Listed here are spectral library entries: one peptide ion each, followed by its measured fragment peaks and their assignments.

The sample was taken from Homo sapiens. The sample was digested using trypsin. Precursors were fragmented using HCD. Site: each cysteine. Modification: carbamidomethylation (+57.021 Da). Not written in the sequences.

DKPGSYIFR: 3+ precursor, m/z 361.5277
116.071		2
119.050		4
120.082		10 F immonium
129.103		10
136.076		65 Y immonium
153.103		2
155.082		6 int PG
158.093		6 y1-NH3
167.083		2
172.109		3
175.120		32 y1
190.098		8
209.093		3
218.141		3 y3^2
223.108		4
224.104		4 int PGS-H2O
226.120		8 b2-H2O
233.166		4 int IF-CO
241.131		3
242.114		9 int PGS
244.130		3 b2
249.161		5
259.142		3
261.162		2 int IF
262.157		2
296.125		2
301.188		3
301.652		3
305.162		16 y2-NH3
310.657		3
322.189		100 y2
325.188		2
345.146		5
352.200		2
353.184		2
359.174		3
370.211		3 a4
377.184		6
380.194		5 b4-H2O
387.169		4
388.221		6
398.205		7 b4
405.179		6 int PGSY
418.248		3 y3-NH3
435.274		69 y3
449.217		2
450.201		5
459.190		2
467.228		9 b5-H2O
468.212		8 b5-NH3
472.291		7
485.238		9 b5
533.278		3
543.260		3
551.285		4
561.271		4
598.338		10 y4
613.269		3
620.308		2 a6
630.291		4 b6-H2O
631.278		6 b6-NH3
648.302		9 b6
685.370		2 y5
742.392		7 y6
Match probability: 99%

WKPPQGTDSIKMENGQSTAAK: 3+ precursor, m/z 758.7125
101.071		1 Q immonium
110.072		2
129.102		48 y1-H2O
130.086		2 y1-NH3
132.081		3
140.220		1
147.112		3 y1
159.092		23 W immonium
170.060		22
184.108		4
218.149		5 y2
254.150		4
270.160		9
298.155		62 b2-NH3
299.061		4
315.181		14 b2
344.202		1
359.028		1
390.237		1 y4
395.206		1 b3-NH3
477.268		4 y5
582.790		2 y11^2
596.266		5 int PPQGTD
597.284		1
621.639		6 y18^3
640.261		1
648.314		4
648.657		2
648.982		1
653.986		50 y19^3
662.348		2 y7
682.852		1 y13^2
683.303		2
685.348		1 b12^2
697.014		2
715.358		2
753.367		1
760.392		68
776.390		6 y8
778.370		1
796.388		6
820.389		1
826.323		1
863.382		1
874.904		1 y17-NH3^2
883.419		1 y17^2
889.935		1
894.418		1
905.429		4 y9
907.423		2
916.931		2
923.442		2 y18-NH3^2
924.478		2
925.473		3
931.952		15 y18^2
971.474		6 y19-H2O^2
971.965		9 y19-NH3^2
980.477		100 y19^2
1036.472		8 y10
1164.567		3 y11
1166.561		1
1184.534		1
2079.612		1
Match probability: 99%

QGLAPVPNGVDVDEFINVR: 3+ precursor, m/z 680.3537
120.081		13 F immonium
169.133		9
175.118		12 y1
187.107		9 int VD-CO
212.102		7 int PN
215.102		8 int VD
245.076		4 int DE
269.124		18 int PNG
274.187		4 y2
282.143		10 b3-NH3
299.171		23 b3
323.170		9
324.695		3 y5^2
325.186		11
340.196		8
352.196		6 b4-H2O
353.182		10 b4-NH3
368.192		6 int VPNG
370.207		30 b4
388.229		36 y3
408.719		7
417.725		11
424.253		3
435.251		3
466.192		8
467.262		7 b5
483.219		34 int PNGVD
501.313		38 y4
538.333		7 a6
548.319		18 b6-H2O
549.309		10
566.329		81 b6
582.286		8 int PNGVDV
648.380		38 y5
668.350		7
669.015		4
697.308		13
728.362		18 y13-H2O^2
737.368		97 y13^2
737.502		3
777.423		35 b8
816.430		3 b9-H2O
817.422		9 b9-NH3
826.431		11 y15-H2O^2
834.440		26 b9
892.450		100 y7
933.513		10 b10
941.931		7
987.417		3
991.515		27 y8
1020.032		17 p^2
1031.508		3 b11-NH3
1048.540		25 b11
1088.528		3 y9-H2O
1089.527		3 y9-NH3
1106.545		75 y9
1195.109		18
1205.595		3
1262.637		8 b13
1309.681		3
1310.176		10
1376.682		3 y12
1391.675		11 b14
1538.778		3
Match probability: 99%

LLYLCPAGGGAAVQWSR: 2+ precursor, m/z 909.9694
101.071		2 Q immonium
110.071		3
120.081		2
129.102		2
131.118		3
133.043		11 C(cam) immonium
136.075		35 Y immonium
141.102		3 int PA-CO
147.112		2
169.097		2 int PA
175.119		6 y1
199.180		18 a2
226.118		2 int PAG
227.175		43 b2
243.133		1
246.126		4 int LC-CO
246.156		1
249.159		12 int LY-CO
257.095		1
262.150		3 y2
263.139		2
274.122		9 int LC
277.154		14 int LY
283.139		1 int PAGG
294.181		1
296.196		2
314.145		1
345.216		5
346.176		4
387.205		10
390.238		33 b3
411.197		2 int PAGGGA
431.202		1 y3-NH3
437.184		8 int YLC
448.230		4 y3
459.259		3
475.327		3 a4
482.235		5
503.321		3 b4
505.246		1
522.272		2
550.268		3 int LYLC
576.287		4 y4
578.795		5 y12^2
581.302		3
649.807		2 y13-H2O^2
658.812		2 y13^2
675.356		3 y5
709.363		2
746.393		4 y6
817.432		2 y7
874.452		4 y8
931.474		8 y9
945.452		1
988.494		21 y10
1059.531		12 y11
1138.574		4 y12-H2O
1139.562		5 y12-NH3
1156.583		100 y12
1299.589		3 y13-NH3
1316.613		26 y13
1429.699		8 y14
1592.757		2 y15
1593.763		2 y15+i
Match probability: 99%